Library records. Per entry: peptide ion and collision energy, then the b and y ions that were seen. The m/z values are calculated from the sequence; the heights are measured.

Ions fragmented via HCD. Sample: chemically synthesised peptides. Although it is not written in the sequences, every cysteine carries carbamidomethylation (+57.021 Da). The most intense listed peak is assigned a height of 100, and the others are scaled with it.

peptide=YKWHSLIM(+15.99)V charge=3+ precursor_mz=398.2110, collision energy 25
118.09 12 y1
265.12 2 y2
292.17 1 b2
308.16 3 b4++
351.67 1 b5++
408.21 16 b6++
464.76 100 b7++
538.27 9 b8++
615.30 1 b4
815.42 7 b6
928.50 1 b7

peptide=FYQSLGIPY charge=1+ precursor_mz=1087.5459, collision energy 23
279.13 7 y2
311.14 2 b2
392.22 2 y3
439.20 11 b3
526.23 3 b4
562.32 1 y5
639.31 9 b5
649.36 2 y6
696.34 39 b6
777.41 1 y7
809.42 100 b7
906.47 2 b8

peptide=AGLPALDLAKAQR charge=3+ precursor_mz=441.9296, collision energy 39
129.07 13 b2
175.12 34 y1
242.15 7 b3
251.66 9 y4++
287.18 10 y5++
303.18 13 y2
343.72 22 y6++
374.21 68 y3
401.23 29 y7++
410.24 1 b5
457.77 35 y8++
493.29 42 y9++
502.31 70 y4
511.31 2 b11++
541.82 28 y10++
573.35 100 y5
686.43 82 y6
801.46 100 y7
914.54 59 y8
985.58 47 y9
1082.63 4 y10

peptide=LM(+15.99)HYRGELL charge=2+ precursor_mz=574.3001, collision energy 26
132.10 7 y1
245.19 10 y2
261.13 16 b2
398.19 7 b3
444.24 76 y7++
452.21 64 b7++
508.75 95 b8++
517.76 35 y8++
587.35 12 y5
717.35 9 b5
750.41 27 y6
887.47 100 y7
903.41 25 b7
1016.50 14 b8

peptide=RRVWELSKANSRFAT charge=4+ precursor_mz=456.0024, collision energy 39
120.07 37 y1
157.11 10 b2++
191.10 3 y2
206.64 2 b3++
243.14 2 b5+++
299.68 6 b4++
313.21 2 b2
364.20 100 b5++
376.22 21 b9+++
412.28 3 b3
414.24 2 b10+++
420.75 27 b6++
443.25 1 b11+++
447.74 2 y8++
464.26 39 b7++
491.26 2 y9++
494.27 9 y4
495.28 31 b12+++
528.31 55 b8++
544.30 8 b13+++
563.83 7 b9++
567.98 2 b14+++
581.30 47 y5
612.32 3 y11++
620.85 3 b10++
664.37 7 b11++
695.35 46 y6
727.40 6 b5
766.38 32 y7
840.48 4 b6
894.48 2 y8
927.52 2 b7
981.51 2 y9

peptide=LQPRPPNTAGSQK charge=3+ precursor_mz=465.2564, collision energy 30
147.11 4 y1
242.15 12 b2
275.17 1 y2
362.20 1 y3
419.22 3 y4
450.23 1 y9++
490.26 2 y5
528.28 1 y10++
576.81 100 y11++
591.31 1 y6
640.84 1 y12++
705.35 1 y7
802.41 1 y8
899.46 10 y9

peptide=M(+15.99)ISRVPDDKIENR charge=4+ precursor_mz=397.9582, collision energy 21
175.12 1 y1
252.63 7 b4++
261.13 2 b2
266.15 6 y4++
289.16 7 y2
302.17 2 b5++
329.50 17 y8+++
330.20 4 y5++
348.16 1 b3
387.71 46 y6++
408.21 2 b7++
414.56 3 y10+++
418.20 18 y3
434.22 2 b11+++
443.57 100 y11+++
445.22 12 y7++
481.26 27 y12+++
493.75 47 y8++
504.26 3 b4
529.77 1 b9++
531.29 13 y4
543.28 2 y9++
603.33 2 b5
659.38 1 y5
774.41 1 y6
889.44 1 y7